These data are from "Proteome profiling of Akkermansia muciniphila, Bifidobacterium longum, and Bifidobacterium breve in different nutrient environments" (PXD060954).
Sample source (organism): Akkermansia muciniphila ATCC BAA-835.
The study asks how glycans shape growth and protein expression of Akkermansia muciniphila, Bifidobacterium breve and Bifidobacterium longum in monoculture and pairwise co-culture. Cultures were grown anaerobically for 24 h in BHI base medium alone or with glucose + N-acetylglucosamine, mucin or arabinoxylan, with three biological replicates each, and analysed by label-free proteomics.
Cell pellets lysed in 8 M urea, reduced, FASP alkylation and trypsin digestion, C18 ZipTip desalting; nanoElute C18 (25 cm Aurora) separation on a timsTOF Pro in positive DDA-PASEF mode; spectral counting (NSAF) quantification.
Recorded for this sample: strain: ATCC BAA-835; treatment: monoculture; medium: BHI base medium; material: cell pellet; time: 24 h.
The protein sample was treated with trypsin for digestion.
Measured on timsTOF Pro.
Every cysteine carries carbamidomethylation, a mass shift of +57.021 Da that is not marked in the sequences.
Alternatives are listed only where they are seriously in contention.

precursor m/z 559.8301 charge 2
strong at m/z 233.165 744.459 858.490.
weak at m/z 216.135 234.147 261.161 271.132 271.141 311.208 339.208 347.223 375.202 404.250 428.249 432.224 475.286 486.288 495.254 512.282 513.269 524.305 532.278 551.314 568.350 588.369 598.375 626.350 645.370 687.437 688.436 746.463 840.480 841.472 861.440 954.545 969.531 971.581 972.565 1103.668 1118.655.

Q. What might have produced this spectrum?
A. {"FINGVLAGISK": "very high, 99%"}

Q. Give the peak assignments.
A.
216.135 y2-H2O
233.165 a2
234.147 y2
261.161 b2
271.141 internal NGV
347.223 y3
375.202 b3
404.250 y4
432.224 b4
475.286 y5
486.288 y10^2+
551.314 p-NH3^2+
588.369 y6
687.437 y7
744.459 y8
840.480 y9-H2O
841.472 y9-NH3
858.490 y9
954.545 b10-H2O
971.581 y10
972.565 b10
1118.655 p

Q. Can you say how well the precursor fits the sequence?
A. Expected m/z 559.8320; deviation -3.5 ppm.

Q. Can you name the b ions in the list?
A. b2, b3, b4 and b10.

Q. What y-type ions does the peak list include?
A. y2, y3, y4, y5, y6, y7, y8, y9 and y10.

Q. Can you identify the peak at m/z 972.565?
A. It is b10 at m/z 972.565: the first 10 residues (FINGVLAGIS), charge 1+.